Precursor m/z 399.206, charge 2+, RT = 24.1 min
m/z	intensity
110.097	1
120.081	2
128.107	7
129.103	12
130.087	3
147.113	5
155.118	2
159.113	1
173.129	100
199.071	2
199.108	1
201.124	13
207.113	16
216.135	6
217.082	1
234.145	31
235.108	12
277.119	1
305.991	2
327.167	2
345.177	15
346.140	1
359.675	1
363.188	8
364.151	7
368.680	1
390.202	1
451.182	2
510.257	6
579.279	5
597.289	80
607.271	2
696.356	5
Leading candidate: TVSFESK
Probability correct: 99%
Modifications: none
Formula: C35H56N8O13
Monoisotopic mass: 796.3967 Da
Cleavages seen: 6 of 6
Protein's organism: Homo sapiens
Neutral mass: 796.397 Da
Marked peaks:
110.097	1	n/a
120.081	2	Imm-F
128.107	7	n/a
129.103	12	y1-H2O+
130.087	3	y1-NH3+
147.113	5	y1+
155.118	2	n/a
159.113	1	n/a
173.129	100	a2+
199.071	2	ES-H2O internal
199.108	1	n/a
201.124	13	b2+
207.113	16	SF-CO internal
216.135	6	y2-H2O+
217.082	1	ES internal
234.145	31	y2+
235.108	12	SF internal
277.119	1	FE internal
305.991	2	n/a
327.167	2	n/a
345.177	15	y3-H2O+
346.140	1	SFE-H2O internal
359.675	1	n/a
363.188	8	y3+
364.151	7	SFE internal
368.680	1	n/a
390.202	1	precursor-H2O++
451.182	2	SFES internal
510.257	6	y4+
579.279	5	y5-H2O+
597.289	80	y5+
607.271	2	n/a
696.356	5	y6+

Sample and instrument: The sample was sourced from Homo sapiens. Enzyme used for proteolysis: trypsin. Fragmentation method: HCD.